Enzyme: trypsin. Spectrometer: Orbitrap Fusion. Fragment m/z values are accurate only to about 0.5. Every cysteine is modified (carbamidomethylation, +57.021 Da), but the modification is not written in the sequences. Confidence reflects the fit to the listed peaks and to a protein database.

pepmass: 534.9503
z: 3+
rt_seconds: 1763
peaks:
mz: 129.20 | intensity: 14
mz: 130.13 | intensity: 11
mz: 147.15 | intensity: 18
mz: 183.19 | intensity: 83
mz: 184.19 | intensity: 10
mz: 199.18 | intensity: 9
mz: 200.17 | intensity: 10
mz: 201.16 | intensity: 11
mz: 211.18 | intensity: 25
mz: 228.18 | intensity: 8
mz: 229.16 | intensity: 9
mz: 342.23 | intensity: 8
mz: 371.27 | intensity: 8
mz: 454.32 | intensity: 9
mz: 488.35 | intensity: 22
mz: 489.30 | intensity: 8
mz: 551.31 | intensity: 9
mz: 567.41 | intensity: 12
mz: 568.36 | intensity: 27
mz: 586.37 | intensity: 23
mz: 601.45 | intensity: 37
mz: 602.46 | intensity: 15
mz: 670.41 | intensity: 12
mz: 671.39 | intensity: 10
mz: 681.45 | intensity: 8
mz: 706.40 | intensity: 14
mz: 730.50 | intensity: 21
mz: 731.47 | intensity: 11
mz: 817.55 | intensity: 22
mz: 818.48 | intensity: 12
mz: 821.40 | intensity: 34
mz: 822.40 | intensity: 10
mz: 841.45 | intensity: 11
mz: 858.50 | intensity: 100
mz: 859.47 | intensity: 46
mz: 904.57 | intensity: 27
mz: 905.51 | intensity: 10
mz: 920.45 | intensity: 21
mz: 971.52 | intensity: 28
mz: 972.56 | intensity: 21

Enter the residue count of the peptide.
14 residues long.

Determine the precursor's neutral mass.
Take the m/z, subtract 1.00728, multiply what remains by 3, and you get 1601.829 Da.

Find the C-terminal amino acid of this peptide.
K (lysine).

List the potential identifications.
QVQTELSSELNNLK [0.99]

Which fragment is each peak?
147.15 y1+, 488.35 y4+, 601.45 y5+, 730.50 y6+, 817.55 y7+, 904.57 y8+, 228.18 b2+, 586.37 b5+, 129.20 y1-H2O+, 211.18 b2-NH3+, 568.36 b5-H2O+, 681.45 b6-H2O+, 200.17 a2+, 489.30 y4+ iso1, 602.46 y5+ iso1, 731.47 y6+ iso1, 818.48 y7+ iso1, 905.51 y8+ iso1

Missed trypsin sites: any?
Missed cleavages: none.

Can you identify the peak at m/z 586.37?
The peak at m/z 586.37 belongs to b5+, i.e. the first 5 residues (QVQTE), charge 1+.

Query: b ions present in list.
b2 and b5.